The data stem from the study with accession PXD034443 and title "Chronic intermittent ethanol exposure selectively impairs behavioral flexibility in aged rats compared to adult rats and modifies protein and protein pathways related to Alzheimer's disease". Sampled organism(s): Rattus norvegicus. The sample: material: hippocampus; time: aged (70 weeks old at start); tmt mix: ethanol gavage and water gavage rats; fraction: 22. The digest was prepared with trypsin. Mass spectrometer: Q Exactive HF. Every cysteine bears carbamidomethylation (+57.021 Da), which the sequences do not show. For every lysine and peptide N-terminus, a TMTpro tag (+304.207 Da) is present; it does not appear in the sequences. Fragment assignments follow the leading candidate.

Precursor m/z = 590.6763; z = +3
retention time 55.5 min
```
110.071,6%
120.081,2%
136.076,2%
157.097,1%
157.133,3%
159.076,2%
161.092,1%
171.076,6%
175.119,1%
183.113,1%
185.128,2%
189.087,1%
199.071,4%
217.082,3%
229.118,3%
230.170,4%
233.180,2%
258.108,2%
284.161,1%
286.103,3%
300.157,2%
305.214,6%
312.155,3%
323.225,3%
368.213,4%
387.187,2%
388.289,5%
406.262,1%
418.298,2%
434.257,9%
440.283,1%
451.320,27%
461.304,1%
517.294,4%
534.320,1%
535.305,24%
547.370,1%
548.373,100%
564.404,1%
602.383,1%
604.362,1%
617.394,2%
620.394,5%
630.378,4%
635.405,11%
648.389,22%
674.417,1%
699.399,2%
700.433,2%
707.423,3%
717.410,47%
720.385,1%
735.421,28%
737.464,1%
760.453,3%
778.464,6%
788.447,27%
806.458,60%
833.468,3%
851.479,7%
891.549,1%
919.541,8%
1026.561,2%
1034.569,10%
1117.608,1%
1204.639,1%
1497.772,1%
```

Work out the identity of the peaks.
y1 +K = 451.320; y2 +P = 548.373; y3 +S = 635.405; y5 +DT = 851.479; b1 +E = 434.257; b2 +T = 535.305; b3 +I = 648.389; b4 +S = 735.421; b5 +A = 806.458; b6 +I = 919.541; b7 +D = 1034.569; y3-18 = 617.394; y5-18 = 833.468; b2-18 = 517.294; b3-18 = 630.378; b4-18 = 717.410; b5-18 = 788.447; b8-18 = 1117.608; b9-18 = 1204.639; a1 = 406.262; a3 = 620.394; a4 = 707.423; a5 = 778.464; a6 = 891.549; int(AI-28) = 157.133; int(SA) = 159.076; int(TS-28) = 161.092; int(TS-18) = 171.076; int(AI) = 185.128; int(TS) = 189.087; int(DT-18) = 199.071; int(DT) = 217.082; int(ID) = 229.118; int(AID) = 300.157; int(SAID) = 387.187; intact tag = 305.214

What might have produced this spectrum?
1. ETISAIDTSPK	secure

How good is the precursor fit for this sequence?
The error is +0.2 ppm relative to the theoretical m/z of 590.6762.

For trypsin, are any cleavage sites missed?
Zero.

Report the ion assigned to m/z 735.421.
m/z 735.421 corresponds to b4, i.e. the first 4 residues (ETIS), charge 1+.